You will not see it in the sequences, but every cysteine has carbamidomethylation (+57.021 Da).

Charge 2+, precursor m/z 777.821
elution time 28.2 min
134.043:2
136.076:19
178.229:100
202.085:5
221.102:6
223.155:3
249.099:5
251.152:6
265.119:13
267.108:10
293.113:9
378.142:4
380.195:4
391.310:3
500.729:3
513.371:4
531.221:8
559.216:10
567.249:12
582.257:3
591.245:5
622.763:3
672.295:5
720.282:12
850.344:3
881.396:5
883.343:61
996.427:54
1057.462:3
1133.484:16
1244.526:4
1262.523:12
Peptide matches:
  YEEHLYERDEGD - almost certain, 99%
PTMs: none
Intensity explained: 66%
Backbone bonds with an ion: 7 of 11
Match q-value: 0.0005
Protein match: Glutathione S-transferase class-mu 26 kDa isozyme (P08515)
Location: 28-39
Protein's organism: Schistosoma japonicum
Cleavage: one end was not made by the enzyme
Order taken from the database: Y1-E2, R8-G11
Labelled peaks:
  134.043 y1
  136.076 immonium Y
  223.155 int(HL-CO)
  249.099 int(EH-H2O)
  251.152 int(HL)
  265.119 a2
  267.108 int(EH)
  293.113 b2
  380.195 int(EHL)
  531.221 a4
  559.216 b4
  567.249 y9^2
  591.245 y5
  622.763 y10-H2O^2
  672.295 b5
  720.282 y6
  883.343 y7
  996.427 y8
  1133.484 y9
  1244.526 y10-H2O
  1262.523 y10

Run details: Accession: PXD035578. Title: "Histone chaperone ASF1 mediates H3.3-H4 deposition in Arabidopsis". In terms of species, the sample is from Arabidopsis thaliana. Recorded for this sample: strain: Col-0; method: IP-MS, 140 min gradient, Orbitrap. The proteins had been digested by trypsin. The peptide ions were fragmented by HCD.